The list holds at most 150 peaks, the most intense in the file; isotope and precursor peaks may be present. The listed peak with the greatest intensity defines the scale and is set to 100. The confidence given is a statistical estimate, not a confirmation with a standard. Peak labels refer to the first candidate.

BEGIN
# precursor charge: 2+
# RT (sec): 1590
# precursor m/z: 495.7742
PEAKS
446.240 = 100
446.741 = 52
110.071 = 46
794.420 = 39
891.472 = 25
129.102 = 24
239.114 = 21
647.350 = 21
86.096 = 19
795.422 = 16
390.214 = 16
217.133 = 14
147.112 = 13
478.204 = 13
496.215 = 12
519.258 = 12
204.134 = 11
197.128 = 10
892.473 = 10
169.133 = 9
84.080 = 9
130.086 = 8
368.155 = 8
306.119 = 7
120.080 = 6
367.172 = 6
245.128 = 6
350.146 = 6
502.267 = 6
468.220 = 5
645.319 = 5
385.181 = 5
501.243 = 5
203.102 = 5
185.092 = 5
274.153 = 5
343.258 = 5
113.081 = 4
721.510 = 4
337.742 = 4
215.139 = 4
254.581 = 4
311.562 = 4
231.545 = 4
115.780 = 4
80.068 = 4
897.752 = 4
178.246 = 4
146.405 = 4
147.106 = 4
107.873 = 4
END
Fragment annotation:
ion	m/z
y1	147.112
y2	204.134
y3	390.214
y4	519.258
y5	647.350
y6	794.420
y7	891.472
y7++	446.240
b2	197.128
y1-H2O	129.102
y1-NH3	130.086
y4-H2O	501.243
a2	169.133
internal PF-CO	217.133
internal PF	245.128
internal PFKE	502.267
immonium K-NH3	84.080
immonium F	120.080
y7++ iso1	446.741
y6 iso1	795.422
y7 iso1	892.473
Sequence: VPFKEWGK
Match confidence: very high
Lower-ranked matches: nothing close
Modifications: none
Chemical formula: C49H71N11O11
Theoretical neutral mass: 989.5335 Da
Error: +0.4 ppm
Cleavages seen: 7 of 7
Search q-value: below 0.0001

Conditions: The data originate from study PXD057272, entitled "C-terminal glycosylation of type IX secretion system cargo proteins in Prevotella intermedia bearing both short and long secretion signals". The specimen is from Prevotella intermedia ATCC 25611 = DSM 20706. Sample conditions: strain: ATCC 25611; medium: brain-heart infusion and tryptic soy broth with hemin, vitamin K and cysteine; time: 24 h growth. The enzyme used for digestion was trypsin. The instrument in this experiment was Orbitrap Fusion Lumos.